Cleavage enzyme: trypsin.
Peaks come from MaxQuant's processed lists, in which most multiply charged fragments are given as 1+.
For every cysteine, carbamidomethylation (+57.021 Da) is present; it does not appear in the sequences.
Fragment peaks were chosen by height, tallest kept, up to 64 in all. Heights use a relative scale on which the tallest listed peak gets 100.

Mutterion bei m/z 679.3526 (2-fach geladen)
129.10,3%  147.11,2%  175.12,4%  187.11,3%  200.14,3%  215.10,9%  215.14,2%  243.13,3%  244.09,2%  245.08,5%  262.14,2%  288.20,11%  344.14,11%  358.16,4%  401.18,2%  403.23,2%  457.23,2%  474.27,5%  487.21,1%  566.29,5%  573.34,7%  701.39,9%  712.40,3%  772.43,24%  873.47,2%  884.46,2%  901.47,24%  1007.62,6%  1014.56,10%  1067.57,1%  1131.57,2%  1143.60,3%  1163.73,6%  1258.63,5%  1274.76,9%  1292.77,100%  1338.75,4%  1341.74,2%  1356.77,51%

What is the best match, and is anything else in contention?
VDELEAQVADLR
Estimated probability: 0.99

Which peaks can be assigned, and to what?
y1 at 175.12, a2 at 187.11, b2 at 215.10, y2 at 288.20, b3 at 344.14, DEL internal at 358.16, y3 at 403.23, b4 at 457.23, y4 at 474.27, DELE internal at 487.21, y5 at 573.34, y6 at 701.39, y7 at 772.43, y8-17 at 884.46, y8 at 901.47, y9 at 1014.56, y10 at 1143.60, y11 at 1258.63

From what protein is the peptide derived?
Dynactin subunit 1 (LOC126912239, A0A9R0E634, Spodoptera frugiperda), residues 445 to 456; number of other genes with the same peptide: 2.

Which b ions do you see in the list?
b2, b3 and b4.